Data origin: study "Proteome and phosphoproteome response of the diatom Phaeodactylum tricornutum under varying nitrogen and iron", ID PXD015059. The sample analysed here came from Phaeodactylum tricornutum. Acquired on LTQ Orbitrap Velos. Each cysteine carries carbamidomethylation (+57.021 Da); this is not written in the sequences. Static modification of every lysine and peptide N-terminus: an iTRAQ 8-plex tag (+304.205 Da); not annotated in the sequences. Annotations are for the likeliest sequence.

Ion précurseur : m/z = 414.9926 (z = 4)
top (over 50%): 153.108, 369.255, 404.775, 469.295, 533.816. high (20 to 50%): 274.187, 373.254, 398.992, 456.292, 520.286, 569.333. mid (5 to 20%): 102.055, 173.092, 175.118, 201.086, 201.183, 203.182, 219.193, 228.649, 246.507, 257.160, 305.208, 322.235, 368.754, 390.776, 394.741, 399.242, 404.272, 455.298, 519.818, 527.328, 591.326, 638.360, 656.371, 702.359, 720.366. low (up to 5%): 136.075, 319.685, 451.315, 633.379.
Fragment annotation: 175.118: y1 | 274.187: y2 | 373.254: y3 | 520.286: y4 | 591.326: y5 | 720.366: y6 | 369.255: b1^2 | 404.775: b2^2 | 469.295: b3^2 | 533.816: b4^2 | 569.333: b5^2 | 257.160: y2-NH3 | 456.292: y4-CH4SO | 527.328: y5-CH4SO | 656.371: y6-CH4SO | 702.359: y6-H2O | 398.992: parent-CH4SO^4 | 173.092: internal-AE-CO | 201.086: internal-AE | 102.055: E immonium | 305.208: intact tag | 399.242: parent-CH4SO^4 M+1
Proposed peptide: KAEEAM(ox)VVR [99%]
PTMs: oxidation on M6
Error: -4.6 ppm
Matched intensity: 76%
Bond coverage: 8 of 8
Measured neutral mass: 1655.941 Da
Order taken from the database: none